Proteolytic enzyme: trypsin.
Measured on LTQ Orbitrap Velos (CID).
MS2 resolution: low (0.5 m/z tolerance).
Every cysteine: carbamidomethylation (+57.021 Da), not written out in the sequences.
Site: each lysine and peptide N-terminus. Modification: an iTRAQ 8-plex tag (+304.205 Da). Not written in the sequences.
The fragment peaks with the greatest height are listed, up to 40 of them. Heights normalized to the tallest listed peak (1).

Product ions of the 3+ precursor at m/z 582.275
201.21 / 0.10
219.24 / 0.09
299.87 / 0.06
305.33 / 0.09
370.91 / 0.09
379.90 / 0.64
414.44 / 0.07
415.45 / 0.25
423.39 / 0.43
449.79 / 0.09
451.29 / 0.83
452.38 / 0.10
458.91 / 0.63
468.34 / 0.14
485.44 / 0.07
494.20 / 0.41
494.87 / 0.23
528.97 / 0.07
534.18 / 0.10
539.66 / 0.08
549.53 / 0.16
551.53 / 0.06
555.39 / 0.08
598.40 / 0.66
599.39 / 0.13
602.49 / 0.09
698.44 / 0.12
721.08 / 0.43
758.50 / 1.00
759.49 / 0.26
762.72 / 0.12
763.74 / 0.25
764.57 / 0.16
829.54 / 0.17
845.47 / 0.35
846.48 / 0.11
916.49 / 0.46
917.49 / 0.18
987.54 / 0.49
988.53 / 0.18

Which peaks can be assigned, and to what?
598.40  y2 +M[+15.9949]K
299.87  y2 2+
758.50  y3 +C
379.90  y3 2+
829.54  y4 +A
415.45  y4 2+
468.34  b1 +Y
698.44  b3 +DD
845.47  b4 +M[+15.9949]
423.39  b4 2+
916.49  b5 +A
458.91  b5 2+
987.54  b6 +A
494.20  b6 2+
414.44  b4-H2O 2+
449.79  b5-H2O 2+
485.44  b6-H2O 2+
555.39  a2
599.39  y2 M+1
759.49  y3 M+1
846.48  b4 M+1
917.49  b5 M+1
988.53  b6 M+1

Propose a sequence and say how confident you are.
YDDM[+15.9949]AACM[+15.9949]K 99%

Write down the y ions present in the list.
y2, y3 and y4.

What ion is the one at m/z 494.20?
Peak m/z 494.20 -> b6 2+: the first 6 residues (YDDMAA), charge 2+.

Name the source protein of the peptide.
14-3-3 protein zeta/delta (Ywhaz, P63102, Rattus norvegicus), residues 19 to 27.